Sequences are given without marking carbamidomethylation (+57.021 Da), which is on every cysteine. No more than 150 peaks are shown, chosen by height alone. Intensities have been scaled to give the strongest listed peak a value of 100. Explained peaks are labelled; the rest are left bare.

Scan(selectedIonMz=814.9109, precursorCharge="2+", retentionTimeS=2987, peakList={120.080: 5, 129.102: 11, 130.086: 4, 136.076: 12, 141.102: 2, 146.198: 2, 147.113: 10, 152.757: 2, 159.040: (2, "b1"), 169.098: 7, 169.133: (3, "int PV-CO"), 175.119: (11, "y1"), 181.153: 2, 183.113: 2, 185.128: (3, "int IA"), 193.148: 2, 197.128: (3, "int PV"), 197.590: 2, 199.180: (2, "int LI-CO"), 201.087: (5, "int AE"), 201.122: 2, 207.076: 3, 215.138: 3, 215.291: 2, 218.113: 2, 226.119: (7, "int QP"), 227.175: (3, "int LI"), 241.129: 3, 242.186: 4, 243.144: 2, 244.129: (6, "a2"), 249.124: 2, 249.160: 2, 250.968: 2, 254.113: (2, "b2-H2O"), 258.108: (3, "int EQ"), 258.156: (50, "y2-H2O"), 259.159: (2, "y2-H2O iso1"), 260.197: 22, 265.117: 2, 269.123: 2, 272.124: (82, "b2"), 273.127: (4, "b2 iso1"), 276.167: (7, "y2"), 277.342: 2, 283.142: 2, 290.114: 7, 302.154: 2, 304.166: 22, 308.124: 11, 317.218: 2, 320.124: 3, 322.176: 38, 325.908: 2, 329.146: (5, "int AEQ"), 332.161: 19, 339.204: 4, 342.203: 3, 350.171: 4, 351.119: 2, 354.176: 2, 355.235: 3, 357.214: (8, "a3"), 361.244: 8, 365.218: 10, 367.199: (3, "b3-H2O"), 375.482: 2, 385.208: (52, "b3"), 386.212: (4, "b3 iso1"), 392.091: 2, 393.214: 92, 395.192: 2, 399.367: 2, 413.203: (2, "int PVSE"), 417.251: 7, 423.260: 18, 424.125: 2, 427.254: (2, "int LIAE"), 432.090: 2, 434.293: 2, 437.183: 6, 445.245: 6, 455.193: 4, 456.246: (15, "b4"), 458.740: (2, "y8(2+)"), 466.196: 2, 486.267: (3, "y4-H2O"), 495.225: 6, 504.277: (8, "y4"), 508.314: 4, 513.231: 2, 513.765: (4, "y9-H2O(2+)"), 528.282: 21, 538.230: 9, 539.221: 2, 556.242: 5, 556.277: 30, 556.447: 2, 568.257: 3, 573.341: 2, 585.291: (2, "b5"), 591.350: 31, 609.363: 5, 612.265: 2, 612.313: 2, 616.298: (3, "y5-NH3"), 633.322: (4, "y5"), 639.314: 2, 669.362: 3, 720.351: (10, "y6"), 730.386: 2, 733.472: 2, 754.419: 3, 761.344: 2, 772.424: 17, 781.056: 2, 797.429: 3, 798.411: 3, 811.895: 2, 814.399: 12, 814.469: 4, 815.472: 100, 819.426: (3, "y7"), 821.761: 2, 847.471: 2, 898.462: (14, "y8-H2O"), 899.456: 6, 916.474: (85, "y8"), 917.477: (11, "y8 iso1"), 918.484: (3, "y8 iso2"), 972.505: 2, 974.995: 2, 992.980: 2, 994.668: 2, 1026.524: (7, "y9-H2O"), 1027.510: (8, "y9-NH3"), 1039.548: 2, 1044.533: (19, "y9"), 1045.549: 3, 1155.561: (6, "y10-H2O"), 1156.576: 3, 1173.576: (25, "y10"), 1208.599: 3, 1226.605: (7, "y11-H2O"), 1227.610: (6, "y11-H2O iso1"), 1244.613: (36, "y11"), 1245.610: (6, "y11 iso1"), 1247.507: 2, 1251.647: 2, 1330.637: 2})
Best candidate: [Carbamyl]-DLIAEQPVSEVETR
ID confidence: 0.99
PTMs: carbamylation on the N-terminus; Chemical formula: C68H113N19O27; Monoisotopic mass: 1627.8053 Da; Precursor mass error: +1.2 ppm; Explained intensity: 44%; Backbone bonds with an ion: 12 of 13

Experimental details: The sample was obtained from Homo sapiens. Conditions of this sample: clinical group: histologically normal; time: adult; material: monocytes; extract: basic reversed-phase peptide fractionation; method: basic reversed-phase fractionation, LTQ Orbitrap Elite; fraction: 13. The peptide ions were fragmented by HCD.